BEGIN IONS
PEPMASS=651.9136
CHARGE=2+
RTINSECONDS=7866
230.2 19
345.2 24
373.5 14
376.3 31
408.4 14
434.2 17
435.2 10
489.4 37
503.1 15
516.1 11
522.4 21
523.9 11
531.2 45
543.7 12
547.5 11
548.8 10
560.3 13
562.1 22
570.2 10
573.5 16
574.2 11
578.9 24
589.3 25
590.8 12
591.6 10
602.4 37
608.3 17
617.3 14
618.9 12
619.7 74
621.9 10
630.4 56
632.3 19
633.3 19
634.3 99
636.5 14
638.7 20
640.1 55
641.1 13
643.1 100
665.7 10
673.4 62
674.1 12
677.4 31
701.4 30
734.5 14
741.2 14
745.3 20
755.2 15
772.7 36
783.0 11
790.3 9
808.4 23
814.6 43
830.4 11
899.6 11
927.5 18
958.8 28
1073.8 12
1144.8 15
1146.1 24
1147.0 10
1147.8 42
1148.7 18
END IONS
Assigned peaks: {"345.2": "b1", "376.3": "y1", "489.4": "y2", "531.2": "b2", "602.4": "y3 or a3", "630.4": "b3", "643.1": "prec-H2O++", "673.4": "y4", "701.4": "b4", "772.7": "y5", "814.6": "b5", "927.5": "b6", "958.8": "y6"}
Candidates, best first:
1. [TMT6plex]-DWVALLK[TMT6plex] 0.99
Elemental formula: C57[13C]8H105N11[15N]2O14 | Precursor mass error: +1.0 ppm | Share of listed intensity explained: 36% | Protein match: Importin alpha re-exporter (PAPYR_7911, A0ABQ8UGG4) | Position in protein: 885-891 | Precursor neutral mass: 1301.813 Da | Peptide ends: one end was not made by the enzyme

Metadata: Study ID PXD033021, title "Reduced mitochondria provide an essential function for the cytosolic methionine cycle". Taxonomy: Paratrimastix pyriformis. Sample details: material: cells; tmt channels: differential centrifugation subcellular fractions (LOPIT). Proteins were subjected to digestion with trypsin. For these measurements the instrument was Orbitrap Fusion and fragmentation was done by CID. MS2 resolution: low (0.5 m/z tolerance).